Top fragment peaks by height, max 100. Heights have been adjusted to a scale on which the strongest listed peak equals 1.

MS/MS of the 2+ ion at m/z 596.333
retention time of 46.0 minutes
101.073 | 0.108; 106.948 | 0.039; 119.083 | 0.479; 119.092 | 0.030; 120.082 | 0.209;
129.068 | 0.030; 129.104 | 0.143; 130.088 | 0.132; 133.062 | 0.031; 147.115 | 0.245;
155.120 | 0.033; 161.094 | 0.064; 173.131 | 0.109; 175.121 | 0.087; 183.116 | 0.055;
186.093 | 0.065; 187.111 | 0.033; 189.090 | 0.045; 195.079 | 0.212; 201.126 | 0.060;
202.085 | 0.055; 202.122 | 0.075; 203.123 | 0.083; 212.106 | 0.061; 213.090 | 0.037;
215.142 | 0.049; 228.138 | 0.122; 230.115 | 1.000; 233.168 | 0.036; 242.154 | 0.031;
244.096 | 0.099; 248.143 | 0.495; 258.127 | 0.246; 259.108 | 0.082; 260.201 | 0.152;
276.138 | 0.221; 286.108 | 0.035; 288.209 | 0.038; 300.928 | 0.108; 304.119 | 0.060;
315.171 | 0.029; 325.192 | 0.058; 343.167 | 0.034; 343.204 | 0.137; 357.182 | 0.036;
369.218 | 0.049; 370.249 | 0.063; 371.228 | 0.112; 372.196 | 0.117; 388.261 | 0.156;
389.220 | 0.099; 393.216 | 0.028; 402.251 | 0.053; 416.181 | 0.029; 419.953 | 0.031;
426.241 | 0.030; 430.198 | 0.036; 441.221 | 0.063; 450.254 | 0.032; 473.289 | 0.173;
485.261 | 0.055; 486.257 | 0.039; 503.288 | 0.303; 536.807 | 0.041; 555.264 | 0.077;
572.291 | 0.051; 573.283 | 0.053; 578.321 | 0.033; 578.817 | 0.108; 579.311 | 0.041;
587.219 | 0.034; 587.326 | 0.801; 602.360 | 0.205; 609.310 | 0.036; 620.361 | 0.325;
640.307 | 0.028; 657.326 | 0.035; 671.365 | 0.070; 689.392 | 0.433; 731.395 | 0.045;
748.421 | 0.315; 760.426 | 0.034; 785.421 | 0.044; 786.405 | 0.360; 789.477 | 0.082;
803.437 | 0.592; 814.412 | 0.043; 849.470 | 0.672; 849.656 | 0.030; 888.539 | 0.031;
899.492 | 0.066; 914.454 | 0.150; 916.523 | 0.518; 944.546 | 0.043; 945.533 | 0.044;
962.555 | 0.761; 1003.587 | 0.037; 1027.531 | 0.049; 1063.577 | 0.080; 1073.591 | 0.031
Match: QFLNSVDQLK
Confidence: 0.99
Alternative assignments: none in contention
Mods: none | Elemental formula: C53H86N14O17 | Calculated mass: 1190.6295 Da | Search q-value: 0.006 | Taxon: Brochothrix thermosphacta | Measured neutral mass: 1190.651 Da | Order not shown by the fragments: Q1-F2
Fragment annotation: {"101.073": "a1+", "120.082": "imm F", "129.104": "y1-H2O+", "130.088": "y1-NH3+", "147.115": "y1+", "187.111": "int SV", "202.085": "int NS", "228.138": "int LN", "242.154": "int QL", "244.096": "int DQ", "248.143": "a2+", "258.127": "b2-H2O+", "259.108": "b2-NH3+", "260.201": "y2+", "276.138": "b2+", "315.171": "int LNS", "343.167": "int VDQ", "357.182": "int DQL", "370.249": "y3-H2O+", "372.196": "b3-NH3+", "388.261": "y3+", "389.220": "b3+", "393.216": "y7-H2O++", "416.181": "int NSVD", "430.198": "int SVDQ", "450.254": "y8-NH3++", "485.261": "b4-H2O+", "503.288": "y4+", "572.291": "b5-H2O+", "587.326": "precursor-H2O++", "602.360": "y5+", "671.365": "b6-H2O+", "689.392": "y6+", "785.421": "y7-H2O+", "786.405": "y7-NH3+", "803.437": "y7+", "899.492": "y8-NH3+", "914.454": "b8-H2O+", "916.523": "y8+", "1027.531": "b9-H2O+"}

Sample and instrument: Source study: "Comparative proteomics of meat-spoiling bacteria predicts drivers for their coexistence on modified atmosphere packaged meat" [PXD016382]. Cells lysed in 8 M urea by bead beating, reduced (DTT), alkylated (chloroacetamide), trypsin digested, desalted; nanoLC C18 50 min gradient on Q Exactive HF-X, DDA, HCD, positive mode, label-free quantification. Sample details: material: bacterial cells; medium: meat simulation medium; time: exponential growth phase. The proteins underwent trypsin digestion. Fragment spectra were generated by HCD and measured on Q Exactive HF-X.